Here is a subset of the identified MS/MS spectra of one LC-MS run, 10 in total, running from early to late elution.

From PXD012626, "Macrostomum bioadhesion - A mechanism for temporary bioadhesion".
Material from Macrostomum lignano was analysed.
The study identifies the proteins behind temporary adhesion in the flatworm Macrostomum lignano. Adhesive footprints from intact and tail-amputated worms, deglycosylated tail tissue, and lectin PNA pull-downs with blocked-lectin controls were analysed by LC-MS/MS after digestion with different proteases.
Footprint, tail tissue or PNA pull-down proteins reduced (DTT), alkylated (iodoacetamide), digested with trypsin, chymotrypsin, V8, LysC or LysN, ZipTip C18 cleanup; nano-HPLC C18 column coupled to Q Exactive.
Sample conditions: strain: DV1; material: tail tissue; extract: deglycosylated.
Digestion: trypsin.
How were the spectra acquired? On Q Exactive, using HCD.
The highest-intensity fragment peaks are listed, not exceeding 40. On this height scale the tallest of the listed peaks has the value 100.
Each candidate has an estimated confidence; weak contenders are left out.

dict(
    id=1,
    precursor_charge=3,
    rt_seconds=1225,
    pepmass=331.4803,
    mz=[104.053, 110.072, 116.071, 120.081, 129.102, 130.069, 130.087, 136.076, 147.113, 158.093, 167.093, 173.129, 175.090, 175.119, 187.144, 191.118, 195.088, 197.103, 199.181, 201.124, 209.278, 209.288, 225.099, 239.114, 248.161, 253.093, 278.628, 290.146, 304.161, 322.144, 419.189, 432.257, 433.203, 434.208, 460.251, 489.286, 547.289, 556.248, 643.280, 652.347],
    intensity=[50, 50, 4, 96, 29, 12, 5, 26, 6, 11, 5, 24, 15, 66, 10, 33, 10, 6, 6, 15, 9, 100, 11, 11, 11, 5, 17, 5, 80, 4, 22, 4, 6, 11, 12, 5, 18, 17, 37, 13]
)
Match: MAFSHDER - 0.99
Explained peaks: y(1) at 175.119, y(2) at 304.161, y(3) at 419.189, y(4) at 556.248, y(4)++ at 278.628, y(5) at 643.280, y(5)++ at 322.144, y(1)-NH3 at 158.093, a(2) at 175.090, internal SH-CO at 197.103, internal SH at 225.099, internal HD at 253.093, Imm-M at 104.053, Imm-H at 110.072, Imm-F at 120.081

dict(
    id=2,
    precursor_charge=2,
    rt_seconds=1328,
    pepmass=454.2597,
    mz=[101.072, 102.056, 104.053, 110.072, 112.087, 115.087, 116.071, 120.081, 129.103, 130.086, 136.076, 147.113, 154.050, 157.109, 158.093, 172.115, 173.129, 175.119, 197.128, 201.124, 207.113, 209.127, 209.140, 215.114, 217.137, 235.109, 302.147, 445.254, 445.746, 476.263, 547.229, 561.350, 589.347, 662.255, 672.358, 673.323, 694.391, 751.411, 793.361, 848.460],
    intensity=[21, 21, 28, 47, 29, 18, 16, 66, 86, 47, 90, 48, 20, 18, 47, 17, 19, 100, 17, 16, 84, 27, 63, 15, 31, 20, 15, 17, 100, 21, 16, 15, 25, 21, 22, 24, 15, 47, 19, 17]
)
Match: RGYVLSGR - 0.99
Explained peaks: y(1) at 175.119, y(6) at 694.391, y(7) at 751.411, b(4) at 476.263, b(5) at 589.347, y(1)-H2O at 157.109, y(1)-NH3 at 158.093, y(2)-NH3 at 215.114, y(3)-NH3 at 302.147, a(5) at 561.350, precursor-H2O++ at 445.254, precursor-NH3++ at 445.746, Imm-R-NH3 at 112.087, Imm-Y at 136.076

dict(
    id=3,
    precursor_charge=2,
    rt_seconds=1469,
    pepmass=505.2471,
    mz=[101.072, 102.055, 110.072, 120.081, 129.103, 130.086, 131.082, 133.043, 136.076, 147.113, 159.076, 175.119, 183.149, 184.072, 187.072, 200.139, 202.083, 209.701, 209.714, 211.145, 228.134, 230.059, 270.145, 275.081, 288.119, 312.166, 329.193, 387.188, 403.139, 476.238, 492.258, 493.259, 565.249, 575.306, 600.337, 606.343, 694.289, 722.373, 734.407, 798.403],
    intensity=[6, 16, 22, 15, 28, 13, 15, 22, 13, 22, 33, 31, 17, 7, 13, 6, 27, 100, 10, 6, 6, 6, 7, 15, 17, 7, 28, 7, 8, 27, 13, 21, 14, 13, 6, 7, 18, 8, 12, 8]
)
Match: TGEFVAEEK - 0.99
Explained peaks: y(1) at 147.113, y(4) at 476.238, y(5) at 575.306, y(6) at 722.373, b(2) at 159.076, b(3) at 288.119, y(1)-H2O at 129.103, y(1)-NH3 at 130.086, y(3)-H2O at 387.188, a(2) at 131.082, Imm-E at 102.055, Imm-F at 120.081

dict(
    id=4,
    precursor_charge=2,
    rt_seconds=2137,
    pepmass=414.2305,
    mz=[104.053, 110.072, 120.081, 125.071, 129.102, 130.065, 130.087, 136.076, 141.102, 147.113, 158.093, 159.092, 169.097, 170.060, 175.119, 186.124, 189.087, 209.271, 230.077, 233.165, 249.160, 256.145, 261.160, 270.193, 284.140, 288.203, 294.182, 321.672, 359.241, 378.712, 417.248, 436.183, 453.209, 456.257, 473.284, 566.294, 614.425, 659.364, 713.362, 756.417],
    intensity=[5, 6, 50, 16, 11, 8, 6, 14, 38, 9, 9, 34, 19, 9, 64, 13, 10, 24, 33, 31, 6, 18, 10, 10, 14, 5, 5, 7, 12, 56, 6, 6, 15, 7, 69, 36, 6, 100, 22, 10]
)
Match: APWNALR - 0.99
Explained peaks: y(1) at 175.119, y(2) at 288.203, y(3) at 359.241, y(4) at 473.284, y(5) at 659.364, y(6) at 756.417, y(6)++ at 378.712, b(2) at 169.097, y(1)-NH3 at 158.093, y(2)-H2O at 270.193, y(4)-NH3 at 456.257, y(5)-NH3++ at 321.672, a(2) at 141.102, internal PW-CO at 256.145, internal PW at 284.140, Imm-W at 159.092

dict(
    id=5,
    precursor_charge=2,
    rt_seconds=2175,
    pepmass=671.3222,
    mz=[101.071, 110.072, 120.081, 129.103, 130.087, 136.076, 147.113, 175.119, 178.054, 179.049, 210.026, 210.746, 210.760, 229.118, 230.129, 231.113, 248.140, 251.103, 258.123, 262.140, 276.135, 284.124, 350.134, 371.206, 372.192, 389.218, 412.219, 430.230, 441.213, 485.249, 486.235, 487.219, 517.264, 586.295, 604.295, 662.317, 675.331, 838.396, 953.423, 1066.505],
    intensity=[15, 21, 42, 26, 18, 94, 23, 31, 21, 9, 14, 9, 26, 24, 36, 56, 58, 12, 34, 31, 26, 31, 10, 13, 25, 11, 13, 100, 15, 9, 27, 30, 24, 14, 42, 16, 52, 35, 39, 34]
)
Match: QFLDYASSPADK - 0.99
Explained peaks: y(1) at 147.113, y(2) at 262.140, y(4) at 430.230, y(5) at 517.264, y(6) at 604.295, y(7) at 675.331, y(8) at 838.396, y(9) at 953.423, y(10) at 1066.505, b(2) at 276.135, b(3) at 389.218, y(1)-H2O at 129.103, y(1)-NH3 at 130.087, y(4)-H2O at 412.219, b(2)-H2O at 258.123, b(3)-H2O at 371.206, b(3)-NH3 at 372.192, b(4)-H2O at 486.235, b(4)-NH3 at 487.219, a(1) at 101.071, a(2) at 248.140, precursor-H2O++ at 662.317, internal LD at 229.118, internal PAD at 284.124, internal DYA at 350.134, Imm-F at 120.081, Imm-Y at 136.076

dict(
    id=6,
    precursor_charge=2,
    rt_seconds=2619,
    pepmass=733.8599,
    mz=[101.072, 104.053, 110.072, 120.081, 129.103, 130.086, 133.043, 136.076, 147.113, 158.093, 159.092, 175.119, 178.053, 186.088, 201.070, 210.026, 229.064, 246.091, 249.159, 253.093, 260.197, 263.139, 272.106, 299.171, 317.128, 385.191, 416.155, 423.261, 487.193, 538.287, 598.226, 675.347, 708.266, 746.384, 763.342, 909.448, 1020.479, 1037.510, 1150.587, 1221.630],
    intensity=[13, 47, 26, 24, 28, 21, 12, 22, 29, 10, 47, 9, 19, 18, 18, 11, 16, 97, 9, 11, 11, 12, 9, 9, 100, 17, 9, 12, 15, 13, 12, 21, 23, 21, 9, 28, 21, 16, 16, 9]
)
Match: MNALQYAHDYLK - 0.99
Explained peaks: y(1) at 147.113, y(2) at 260.197, y(3) at 423.261, y(4) at 538.287, y(5) at 675.347, y(6) at 746.384, y(7) at 909.448, y(8) at 1037.510, y(9) at 1150.587, y(10) at 1221.630, b(2) at 246.091, b(3) at 317.128, y(1)-H2O at 129.103, y(1)-NH3 at 130.086, y(8)-NH3 at 1020.479, b(2)-NH3 at 229.064, internal NA-CO at 158.093, internal NA at 186.088, internal HD at 253.093, internal NAL at 299.171, internal HDY at 416.155, internal YAHD at 487.193, Imm-Q at 101.072, Imm-M at 104.053, Imm-H at 110.072, Imm-Y at 136.076

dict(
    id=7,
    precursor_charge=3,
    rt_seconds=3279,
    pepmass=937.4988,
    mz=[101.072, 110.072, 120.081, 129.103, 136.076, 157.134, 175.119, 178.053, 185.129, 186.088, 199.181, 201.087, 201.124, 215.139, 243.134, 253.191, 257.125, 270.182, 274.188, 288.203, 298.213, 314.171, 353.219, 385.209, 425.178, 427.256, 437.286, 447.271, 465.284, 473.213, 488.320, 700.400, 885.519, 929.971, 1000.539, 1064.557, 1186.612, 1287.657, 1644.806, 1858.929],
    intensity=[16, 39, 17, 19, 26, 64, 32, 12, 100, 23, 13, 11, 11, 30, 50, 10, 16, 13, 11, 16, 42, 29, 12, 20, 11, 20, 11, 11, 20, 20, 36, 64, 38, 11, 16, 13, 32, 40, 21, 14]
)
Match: ALLEAGQGLVTIDEITGEDGKPDLTVR - 0.99
Explained peaks: y(1) at 175.119, y(2) at 274.188, y(4) at 488.320, y(6) at 700.400, y(8) at 885.519, y(9) at 1000.539, y(11) at 1186.612, y(12) at 1287.657, y(15) at 1644.806, y(17) at 1858.929, y(17)++ at 929.971, y(20)++ at 1064.557, b(2) at 185.129, b(3) at 298.213, b(4) at 427.256, a(2) at 157.134, internal GQ at 186.088, internal EA at 201.087, internal VT at 201.124, internal TI at 215.139, internal LE at 243.134, internal AGQ at 257.125, internal GLV at 270.182, internal LEA at 314.171, Imm-Q at 101.072

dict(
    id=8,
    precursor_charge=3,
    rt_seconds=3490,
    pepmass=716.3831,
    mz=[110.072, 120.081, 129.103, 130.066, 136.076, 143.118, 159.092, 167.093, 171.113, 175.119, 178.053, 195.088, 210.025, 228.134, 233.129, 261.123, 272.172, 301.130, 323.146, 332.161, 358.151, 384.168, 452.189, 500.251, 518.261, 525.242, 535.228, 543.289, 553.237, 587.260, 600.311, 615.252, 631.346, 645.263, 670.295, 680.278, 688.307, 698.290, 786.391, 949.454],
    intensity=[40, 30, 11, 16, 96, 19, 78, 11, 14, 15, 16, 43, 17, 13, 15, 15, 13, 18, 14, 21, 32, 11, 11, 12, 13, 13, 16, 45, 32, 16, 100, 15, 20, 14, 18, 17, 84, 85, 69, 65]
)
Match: VAPYASVIINGIYWGPSSPR - 0.90
Explained peaks: y(1) at 175.119, y(2) at 272.172, y(5) at 543.289, y(6) at 600.311, y(7) at 786.391, y(8) at 949.454, b(2) at 171.113, a(2) at 143.118, internal IN at 228.134, internal PY-CO at 233.129, internal PY at 261.123, internal APY at 332.161, internal PYASV at 518.261, internal PYASVI at 631.346, Imm-Y at 136.076, Imm-W at 159.092

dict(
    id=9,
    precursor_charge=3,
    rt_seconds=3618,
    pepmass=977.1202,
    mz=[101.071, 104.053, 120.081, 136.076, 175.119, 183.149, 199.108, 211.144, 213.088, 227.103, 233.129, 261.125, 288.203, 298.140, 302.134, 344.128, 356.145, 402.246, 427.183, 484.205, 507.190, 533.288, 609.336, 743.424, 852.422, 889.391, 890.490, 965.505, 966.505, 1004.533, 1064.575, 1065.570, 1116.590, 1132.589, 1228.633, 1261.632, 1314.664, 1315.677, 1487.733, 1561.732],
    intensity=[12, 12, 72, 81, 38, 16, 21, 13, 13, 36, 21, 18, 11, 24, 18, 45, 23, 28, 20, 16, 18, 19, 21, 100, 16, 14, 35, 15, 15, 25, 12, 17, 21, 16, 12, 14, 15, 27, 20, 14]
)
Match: LPAEEYADGYAFDPEEQNFPLMNLR - 0.99
Explained peaks: y(1) at 175.119, y(2) at 288.203, y(3) at 402.246, y(4) at 533.288, y(6) at 743.424, y(7) at 890.490, y(8) at 1004.533, y(9) at 1132.589, y(10) at 1261.632, y(12) at 1487.733, b(2) at 211.144, b(8) at 889.391, a(2) at 183.149, internal PE-CO at 199.108, internal DP at 213.088, internal PE at 227.103, internal PAE at 298.140, internal PEE at 356.145, internal PAEE at 427.183, internal PEEQ at 484.205, Imm-Q at 101.071, Imm-M at 104.053, Imm-F at 120.081, Imm-Y at 136.076

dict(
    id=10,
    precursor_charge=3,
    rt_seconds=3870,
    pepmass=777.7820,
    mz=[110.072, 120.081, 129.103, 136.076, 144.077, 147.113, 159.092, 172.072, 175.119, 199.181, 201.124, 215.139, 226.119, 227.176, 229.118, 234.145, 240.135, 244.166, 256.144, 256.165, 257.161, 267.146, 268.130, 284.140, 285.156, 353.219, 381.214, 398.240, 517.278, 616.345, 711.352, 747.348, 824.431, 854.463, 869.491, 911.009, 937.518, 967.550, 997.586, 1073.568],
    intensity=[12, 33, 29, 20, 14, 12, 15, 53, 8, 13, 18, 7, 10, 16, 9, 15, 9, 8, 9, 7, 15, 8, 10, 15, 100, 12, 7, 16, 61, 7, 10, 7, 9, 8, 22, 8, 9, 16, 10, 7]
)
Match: NGLILLTLMDHIKPGVVPWSK - 0.99
Explained peaks: y(1) at 147.113, y(2) at 234.145, y(4) at 517.278, y(5) at 616.345, y(8) at 869.491, y(9) at 997.586, y(15)++ at 854.463, y(16)++ at 911.009, y(17)++ at 967.550, b(2) at 172.072, b(3) at 285.156, b(4) at 398.240, y(1)-H2O at 129.103, b(3)-H2O at 267.146, b(3)-NH3 at 268.130, b(4)-NH3 at 381.214, a(2) at 144.077, a(3) at 257.161, internal LI-CO at 199.181, internal LT at 215.139, internal LI at 227.176, internal PW-CO at 256.144, internal GVV at 256.165, internal PW at 284.140, internal PGVV at 353.219, Imm-H at 110.072, Imm-W at 159.092